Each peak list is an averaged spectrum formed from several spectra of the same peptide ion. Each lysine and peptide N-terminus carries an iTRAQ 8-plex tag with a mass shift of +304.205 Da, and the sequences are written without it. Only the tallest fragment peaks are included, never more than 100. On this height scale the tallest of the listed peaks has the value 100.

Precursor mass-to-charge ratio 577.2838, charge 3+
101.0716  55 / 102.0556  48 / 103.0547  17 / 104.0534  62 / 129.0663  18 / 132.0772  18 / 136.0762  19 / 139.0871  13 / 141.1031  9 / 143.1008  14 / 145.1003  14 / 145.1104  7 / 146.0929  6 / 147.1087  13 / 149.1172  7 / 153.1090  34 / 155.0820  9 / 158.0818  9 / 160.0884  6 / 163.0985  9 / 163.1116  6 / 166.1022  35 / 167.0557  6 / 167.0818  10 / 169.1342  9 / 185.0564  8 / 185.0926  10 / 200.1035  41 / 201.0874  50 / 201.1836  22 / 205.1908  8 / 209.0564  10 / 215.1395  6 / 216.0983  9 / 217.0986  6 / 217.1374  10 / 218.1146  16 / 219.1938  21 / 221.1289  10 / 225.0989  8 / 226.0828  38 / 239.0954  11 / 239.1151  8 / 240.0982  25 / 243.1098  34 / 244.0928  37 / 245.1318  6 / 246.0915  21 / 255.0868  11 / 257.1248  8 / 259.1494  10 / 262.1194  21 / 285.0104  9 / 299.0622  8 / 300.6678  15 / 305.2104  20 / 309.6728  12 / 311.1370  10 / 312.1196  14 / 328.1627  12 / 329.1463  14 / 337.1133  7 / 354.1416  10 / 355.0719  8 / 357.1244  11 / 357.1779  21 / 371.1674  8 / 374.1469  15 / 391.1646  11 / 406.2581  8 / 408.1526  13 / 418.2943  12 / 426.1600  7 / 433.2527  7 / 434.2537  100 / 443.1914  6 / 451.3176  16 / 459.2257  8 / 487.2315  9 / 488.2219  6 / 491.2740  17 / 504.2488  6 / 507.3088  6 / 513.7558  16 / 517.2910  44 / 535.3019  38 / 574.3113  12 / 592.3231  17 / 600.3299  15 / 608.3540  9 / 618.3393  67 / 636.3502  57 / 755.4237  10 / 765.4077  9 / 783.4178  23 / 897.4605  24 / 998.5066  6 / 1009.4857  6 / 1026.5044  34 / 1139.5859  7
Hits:
1. ETTFNELMNQQA	secure, 99%
Taxon: Escherichia coli
Order not shown by the fragments: M8-Q10, Q11-A12
Identified fragments:
imm. Q: 101.0716
imm. E: 102.0556
imm. M: 104.0534
y2-H2O: 200.1035
y2-NH3: 201.0874
y2: 218.1146
cleaved tag: 305.2104
y3-H2O: 328.1627
y3-NH3: 329.1463
int NEL: 357.1779
int NQQ: 371.1674
int MNQ: 374.1469
int FNE: 391.1646
a1: 406.2581
b1: 434.2537
y4-NH3: 443.1914
int LMNQ: 487.2315
int NELM: 488.2219
int FNEL: 504.2488
a2: 507.3088
b2-H2O: 517.2910
b2: 535.3019
a3: 608.3540
b3-H2O: 618.3393
b3: 636.3502
a4: 755.4237
b4-H2O: 765.4077
b4: 783.4178
b5: 897.4605
a6: 998.5066
b6-NH3: 1009.4857
b6: 1026.5044
b7: 1139.5859

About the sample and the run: The biological source of the sample is Escherichia coli. The data were collected using HCD fragmentation.